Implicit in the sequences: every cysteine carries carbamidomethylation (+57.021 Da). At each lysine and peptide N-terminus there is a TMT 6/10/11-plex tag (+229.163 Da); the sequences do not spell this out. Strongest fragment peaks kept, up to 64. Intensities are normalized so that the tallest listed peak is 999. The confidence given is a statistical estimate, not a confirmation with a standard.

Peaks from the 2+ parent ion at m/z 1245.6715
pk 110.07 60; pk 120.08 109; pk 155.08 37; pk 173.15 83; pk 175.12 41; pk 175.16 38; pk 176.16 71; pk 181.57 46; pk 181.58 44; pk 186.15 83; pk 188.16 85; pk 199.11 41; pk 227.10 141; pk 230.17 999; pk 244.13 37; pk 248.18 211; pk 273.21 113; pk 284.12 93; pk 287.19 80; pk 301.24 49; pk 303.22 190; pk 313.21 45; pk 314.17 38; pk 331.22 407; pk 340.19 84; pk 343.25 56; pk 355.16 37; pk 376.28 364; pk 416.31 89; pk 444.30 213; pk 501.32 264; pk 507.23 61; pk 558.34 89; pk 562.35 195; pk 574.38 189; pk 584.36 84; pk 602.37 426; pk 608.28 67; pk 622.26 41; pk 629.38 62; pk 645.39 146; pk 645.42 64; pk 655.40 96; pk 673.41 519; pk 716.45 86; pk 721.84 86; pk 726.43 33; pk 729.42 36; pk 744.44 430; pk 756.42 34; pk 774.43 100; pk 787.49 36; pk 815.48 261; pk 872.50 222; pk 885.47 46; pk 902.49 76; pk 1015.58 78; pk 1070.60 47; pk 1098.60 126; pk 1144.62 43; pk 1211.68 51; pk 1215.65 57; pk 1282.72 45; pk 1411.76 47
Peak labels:
m/z 376.28: y1
m/z 562.35: y2
m/z 331.22: b1
m/z 444.30: b2
m/z 501.32: b3
m/z 602.37: b4
m/z 673.41: b5
m/z 744.44: b6
m/z 815.48: b7
m/z 872.50: b8
m/z 1098.60: b10
m/z 1211.68: b11
m/z 1282.72: b12
m/z 1411.76: b13
m/z 645.39: y3-CH4SO
m/z 774.43: y4-CH4SO
m/z 902.49: y5-CH4SO
m/z 1015.58: y6-CH4SO
m/z 1144.62: y7-CH4SO
m/z 1215.65: y8-CH4SO
m/z 584.36: b4-H2O
m/z 655.40: b5-H2O
m/z 726.43: b6-H2O
m/z 303.22: a1
m/z 416.31: a2
m/z 574.38: a4
m/z 645.42: a5
m/z 716.45: a6
m/z 787.49: a7
m/z 1070.60: a10
m/z 155.08: int GP
m/z 199.11: int PE-CO
m/z 227.10: int PE
m/z 244.13: int TAA
m/z 284.12: int GPE
m/z 314.17: int ELA
m/z 340.19: int PEL
m/z 355.16: int AGPE
m/z 230.17: whole tag
Assignment: TLGTAAAGPELAELQEM[+15.9949]WK (firm, 99%)
Elemental formula: C105[13C]8H182N24[15N]2O34S
Share of listed intensity explained: 79%
Cleavages seen: 14 of 18
Source protein: Spectrin beta chain (Sptbn2, Q68FG2)
Residues: 1553-1571
Species: Mus musculus
Precursor neutral mass: 2489.328 Da
Order not shown by the fragments: P9-E10, L14-M17

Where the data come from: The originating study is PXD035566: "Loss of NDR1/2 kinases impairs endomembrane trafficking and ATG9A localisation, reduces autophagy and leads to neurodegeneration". Biological source: Mus musculus. Sample conditions: strain: C57BL/6J background; material: hippocampus; time: postnatal day 20; extract: total proteome (phospho-enrichment flow-through), high-pH reversed-phase fraction; tmt mix: 5 control and 5 Ndr1/2 double knockout hippocampi; fraction: high-pH fraction 4. Protease: trypsin. Fragmentation by HCD; spectra measured on Orbitrap Eclipse.